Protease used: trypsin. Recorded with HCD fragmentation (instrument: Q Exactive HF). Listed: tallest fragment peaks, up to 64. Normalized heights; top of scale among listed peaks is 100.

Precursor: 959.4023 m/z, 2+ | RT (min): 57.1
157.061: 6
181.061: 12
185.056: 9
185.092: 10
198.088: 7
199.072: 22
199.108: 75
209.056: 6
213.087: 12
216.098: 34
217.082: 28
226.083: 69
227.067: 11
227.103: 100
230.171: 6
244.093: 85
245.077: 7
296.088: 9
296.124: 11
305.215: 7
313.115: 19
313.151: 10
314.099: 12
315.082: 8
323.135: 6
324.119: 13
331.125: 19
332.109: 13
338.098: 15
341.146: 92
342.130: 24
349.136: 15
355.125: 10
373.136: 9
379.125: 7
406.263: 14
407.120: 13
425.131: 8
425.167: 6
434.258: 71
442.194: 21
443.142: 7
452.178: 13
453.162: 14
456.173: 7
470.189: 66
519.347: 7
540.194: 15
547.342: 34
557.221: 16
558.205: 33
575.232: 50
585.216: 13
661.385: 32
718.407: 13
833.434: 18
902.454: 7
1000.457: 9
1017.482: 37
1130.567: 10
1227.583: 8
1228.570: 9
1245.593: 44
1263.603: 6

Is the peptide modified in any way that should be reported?
Yes. To report: a TMTpro tag on the N-terminus and phosphorylation on S6.

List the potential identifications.
(tmtpro)-ELNGDS(ph)DLDPENES (0.99)

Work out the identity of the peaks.
217.082 y2-H2O, 305.215 intact tag, 323.135 int. PEN-H2O, 324.119 int. DPE-H2O, 331.125 y3-H2O, 332.109 y3-NH3, 341.146 int. PEN, 342.130 int. DPE, 349.136 y3, 355.125 int. ENE-H2O, 373.136 int. ENE, 406.263 a1, 434.258 b1, 456.173 int. DPEN, 470.189 int. PENE, 519.347 a2, 547.342 b2, 557.221 y5-H2O, 558.205 y5-NH3, 575.232 y5, 661.385 b3, 718.407 b4, 833.434 b5, 902.454 b6-H3PO4, 1017.482 b7-H3PO4, 1130.567 b8-H3PO4, 1245.593 b9-H3PO4

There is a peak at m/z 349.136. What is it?
The peak at m/z 349.136 is assigned to y3, which represents the last 3 residues (NES), charge 1+.

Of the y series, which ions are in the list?
y3 and y5.

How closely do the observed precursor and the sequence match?
Error in ppm: +2.7 (calculated m/z 959.3997).

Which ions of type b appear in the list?
b1, b2, b3, b4 and b5.